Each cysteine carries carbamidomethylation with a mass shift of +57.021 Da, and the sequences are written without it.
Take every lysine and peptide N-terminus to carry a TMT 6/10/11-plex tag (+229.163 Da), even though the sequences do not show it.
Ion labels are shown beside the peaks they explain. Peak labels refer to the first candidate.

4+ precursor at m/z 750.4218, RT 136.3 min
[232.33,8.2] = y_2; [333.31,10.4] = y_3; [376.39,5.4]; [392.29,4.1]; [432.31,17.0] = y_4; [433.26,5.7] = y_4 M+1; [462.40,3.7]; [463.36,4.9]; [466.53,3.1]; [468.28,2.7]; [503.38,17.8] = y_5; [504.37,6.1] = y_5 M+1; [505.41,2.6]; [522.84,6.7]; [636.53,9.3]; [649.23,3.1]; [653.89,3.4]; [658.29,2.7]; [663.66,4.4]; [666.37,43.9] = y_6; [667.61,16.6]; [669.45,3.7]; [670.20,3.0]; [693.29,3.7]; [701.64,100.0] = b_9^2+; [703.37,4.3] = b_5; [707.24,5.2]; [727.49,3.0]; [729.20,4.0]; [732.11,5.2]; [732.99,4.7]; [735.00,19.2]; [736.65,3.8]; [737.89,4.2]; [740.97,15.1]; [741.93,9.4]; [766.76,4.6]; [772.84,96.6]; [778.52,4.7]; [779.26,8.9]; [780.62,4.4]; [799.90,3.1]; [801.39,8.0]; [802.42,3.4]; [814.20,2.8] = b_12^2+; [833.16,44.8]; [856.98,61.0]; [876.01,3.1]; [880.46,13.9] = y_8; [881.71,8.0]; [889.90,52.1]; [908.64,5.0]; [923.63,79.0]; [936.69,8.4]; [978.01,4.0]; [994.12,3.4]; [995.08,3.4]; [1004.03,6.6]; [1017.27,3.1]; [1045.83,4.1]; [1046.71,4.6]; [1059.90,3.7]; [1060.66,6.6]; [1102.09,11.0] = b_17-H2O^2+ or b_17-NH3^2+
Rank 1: STATINNIKPGADYTITLYAVTGR
Est. probability: 99%
Mods: only the fixed ones | Calculated mass: 2997.6541 Da | Share of listed intensity explained: 29% | Backbone bonds with an ion: 9 of 23 | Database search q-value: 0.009 | Source protein: Fibronectin (Fn1, P11276) | Taxon: Mus musculus | Observed mass: 2997.658 Da | Order not fixed by the main ion series: S1-I5, N6-K9, P10-A12, D13-I16, T17-L18, G23-R24

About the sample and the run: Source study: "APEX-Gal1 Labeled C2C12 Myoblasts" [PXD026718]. Sampled organism(s): Mus musculus. Conditions of this sample: strain: C2C12; material: myoblast cells; treatment: APEX-galectin-1 proximity labeling; extract: streptavidin enrichment of biotinylated proteins. Protease for the digest: trypsin. Instrument = Orbitrap Fusion; fragmentation = CID. Fragment masses are of low resolution, good to about 0.5 m/z.